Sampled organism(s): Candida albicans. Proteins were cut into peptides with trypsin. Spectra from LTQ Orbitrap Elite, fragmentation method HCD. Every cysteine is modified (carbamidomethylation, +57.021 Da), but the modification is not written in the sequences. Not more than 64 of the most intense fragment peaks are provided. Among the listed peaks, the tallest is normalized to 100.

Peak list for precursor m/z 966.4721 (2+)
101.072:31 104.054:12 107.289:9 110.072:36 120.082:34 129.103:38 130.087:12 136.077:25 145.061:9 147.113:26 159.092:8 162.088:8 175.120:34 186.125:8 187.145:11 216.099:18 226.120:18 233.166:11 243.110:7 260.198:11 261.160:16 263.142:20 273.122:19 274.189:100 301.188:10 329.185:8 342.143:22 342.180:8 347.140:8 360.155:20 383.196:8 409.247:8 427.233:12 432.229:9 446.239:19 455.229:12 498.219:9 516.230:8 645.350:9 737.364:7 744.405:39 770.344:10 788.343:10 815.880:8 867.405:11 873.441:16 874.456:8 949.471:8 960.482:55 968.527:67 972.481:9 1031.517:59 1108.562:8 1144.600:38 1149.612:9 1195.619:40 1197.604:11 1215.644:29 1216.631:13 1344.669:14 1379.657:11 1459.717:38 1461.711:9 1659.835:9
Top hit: SGQSIDEALASEGGAIGDVR [99%]
Monoisotopic mass: 1930.9232 Da
Matched intensity: 50%
Cleavages seen: 14 of 19
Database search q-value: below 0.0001
Taxon: Candida albicans
Precursor neutral mass: 1930.930 Da
Residues the ladder does not order: S1-G2, G13-I16, G17-D18
Labelled peaks: 274.189 y2 | 1031.517 y11 | 960.482 y10 | 744.405 y8 | 1459.717 y15 | 1144.600 y12 | 175.120 y1 | 101.072 Imm-Q | 1215.644 y13 | 342.143 b4-H2O | 360.155 b4 | 446.239 y4 | 273.122 b3 | 216.099 internal-QS | 873.441 y9 | 1344.669 y14 | 455.229 b5-H2O | 788.343 b8 | 770.344 b8-H2O | 145.061 b2 | 972.481 b10 | 1659.835 y17 | 329.185 internal-QSI